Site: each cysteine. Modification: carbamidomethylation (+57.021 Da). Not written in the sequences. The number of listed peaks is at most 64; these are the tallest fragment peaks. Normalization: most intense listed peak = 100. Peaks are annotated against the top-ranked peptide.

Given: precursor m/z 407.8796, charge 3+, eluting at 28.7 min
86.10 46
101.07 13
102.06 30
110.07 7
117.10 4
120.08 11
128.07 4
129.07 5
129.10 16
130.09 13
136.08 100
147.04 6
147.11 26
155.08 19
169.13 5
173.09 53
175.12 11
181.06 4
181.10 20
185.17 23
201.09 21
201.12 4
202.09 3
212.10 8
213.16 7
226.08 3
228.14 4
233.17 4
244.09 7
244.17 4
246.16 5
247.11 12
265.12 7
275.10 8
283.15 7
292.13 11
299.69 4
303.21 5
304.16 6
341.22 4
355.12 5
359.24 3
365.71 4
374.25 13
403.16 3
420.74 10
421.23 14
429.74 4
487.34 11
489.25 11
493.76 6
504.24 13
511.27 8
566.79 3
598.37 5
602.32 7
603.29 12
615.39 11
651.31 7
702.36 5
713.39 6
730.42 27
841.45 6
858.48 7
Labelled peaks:
  147.11 y1 +K
  303.21 y2 +R
  374.25 y3 +A
  615.39 y5 +QL
  730.42 y6 +D
  365.71 y6^2+
  858.48 y7 +Q
  429.74 y7^2+
  511.27 y8^2+ +Y
  201.09 b2 +AE
  129.10 y1-H2O
  130.09 y1-NH3
  598.37 y5-NH3
  299.69 y5-NH3^2+
  713.39 y6-NH3
  841.45 y7-NH3
  420.74 y7-H2O^2+
  421.23 y7-NH3^2+
  566.79 y9-H2O^2+
  173.09 a2
  244.09 int(QD)
  292.13 int(YQ)
  86.10 imm. L/I
  101.07 imm. Q
  102.06 imm. E
  136.08 imm. Y
Assignment: AEYQDQLARK
Chance of being right: 0.99
PTMs: none; Elemental formula: C52H84N16O18; Cleavages seen: 7 of 9; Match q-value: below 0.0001; Source protein: ATPase family AAA domain-containing protein 3 (atad-3, Q20748); Species: Caenorhabditis elegans

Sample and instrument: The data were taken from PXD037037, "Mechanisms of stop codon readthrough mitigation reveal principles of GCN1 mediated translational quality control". The study's record names Caenorhabditis elegans and Homo sapiens. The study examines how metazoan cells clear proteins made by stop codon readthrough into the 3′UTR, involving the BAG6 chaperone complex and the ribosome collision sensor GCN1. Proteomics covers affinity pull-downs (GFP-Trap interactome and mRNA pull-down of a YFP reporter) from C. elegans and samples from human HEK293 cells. Protein digestion was performed with trypsin. The measurements used Q Exactive HF as the mass spectrometer and HCD for fragmentation.